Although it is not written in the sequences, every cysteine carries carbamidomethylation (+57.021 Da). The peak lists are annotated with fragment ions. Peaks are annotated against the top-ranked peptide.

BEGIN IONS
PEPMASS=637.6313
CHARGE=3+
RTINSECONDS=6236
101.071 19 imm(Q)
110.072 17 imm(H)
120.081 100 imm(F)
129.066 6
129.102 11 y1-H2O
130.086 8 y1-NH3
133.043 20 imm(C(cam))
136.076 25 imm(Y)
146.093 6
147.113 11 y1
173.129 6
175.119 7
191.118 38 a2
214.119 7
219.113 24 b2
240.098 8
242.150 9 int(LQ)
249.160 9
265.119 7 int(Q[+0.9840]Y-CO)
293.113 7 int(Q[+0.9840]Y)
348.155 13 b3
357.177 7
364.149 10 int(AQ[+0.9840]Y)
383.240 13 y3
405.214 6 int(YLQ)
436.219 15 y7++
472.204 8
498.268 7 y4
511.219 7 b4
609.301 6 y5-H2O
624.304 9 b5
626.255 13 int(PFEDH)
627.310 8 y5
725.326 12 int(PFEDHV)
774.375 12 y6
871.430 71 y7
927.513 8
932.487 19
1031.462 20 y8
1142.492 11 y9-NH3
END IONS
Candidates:
1. FAQ[+0.9840]YLQQCPFEDHVK (prob. 0.99)
Modifications: deamidation on Q3; Molecular formula: C87H123N21O26S; Theoretical neutral mass: 1909.8669 Da; Error: +2.7 ppm; Protein: Albumin (ALB, P02768); Position in protein: 51-65; Species: Homo sapiens; Neutral mass: 1909.872 Da; Order taken from the database: F1-A2, H13-V14

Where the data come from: Species sampled: Homo sapiens. Sample details: material: stimulated saliva; extract: LysC and trypsin digest; method: nano-LC C18 reversed phase, Q Exactive HF, top12 DDA HCD. Fragmentation by HCD.